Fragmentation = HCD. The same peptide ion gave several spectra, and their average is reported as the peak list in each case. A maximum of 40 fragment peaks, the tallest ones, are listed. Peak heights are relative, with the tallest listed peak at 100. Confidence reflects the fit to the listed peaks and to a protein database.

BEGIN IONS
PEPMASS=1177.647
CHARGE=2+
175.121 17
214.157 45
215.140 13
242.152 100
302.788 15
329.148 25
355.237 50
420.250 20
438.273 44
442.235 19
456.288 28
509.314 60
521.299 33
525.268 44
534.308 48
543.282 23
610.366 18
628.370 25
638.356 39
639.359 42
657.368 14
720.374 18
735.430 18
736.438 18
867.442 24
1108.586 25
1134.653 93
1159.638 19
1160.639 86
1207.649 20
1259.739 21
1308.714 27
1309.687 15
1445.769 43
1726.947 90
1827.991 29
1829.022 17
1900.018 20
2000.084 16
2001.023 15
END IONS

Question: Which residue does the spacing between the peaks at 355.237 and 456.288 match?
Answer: The spacing comes out at 101.051. That corresponds to threonine (T), residue mass 101.048.

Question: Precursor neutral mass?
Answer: M = (m/z − 1.00728) × 2 = 2353.279 Da.

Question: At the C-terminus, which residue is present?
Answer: Arginine, symbol R.

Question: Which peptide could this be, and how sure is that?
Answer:
1) [+57.0215]-IALTATPALHTVQIFGEPVYR (almost certain, 99%)

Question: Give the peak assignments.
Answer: 175.121 y1; 214.157 a2; 215.140 int LT; 242.152 b2; 355.237 b3; 438.273 b4-18; 456.288 b4; 509.314 b5-18; 534.308 y4; 610.366 b6-18; 628.370 b6; 720.374 y6; 735.430 b14-18^2+; 867.442 y7; 1108.586 y9; 1207.649 y10; 1308.714 y11; 1445.769 y12; 1726.947 y15; 1827.991 y16; 1829.022 y16 isotope; 2000.084 y18

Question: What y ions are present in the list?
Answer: y1, y4, y6, y7, y9, y10, y11, y12, y15, y16 and y18.

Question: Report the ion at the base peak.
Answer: m/z 242.152 represents b2, namely the first 2 residues (IA), charge 1+.

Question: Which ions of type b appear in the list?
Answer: b2, b3, b4 and b6.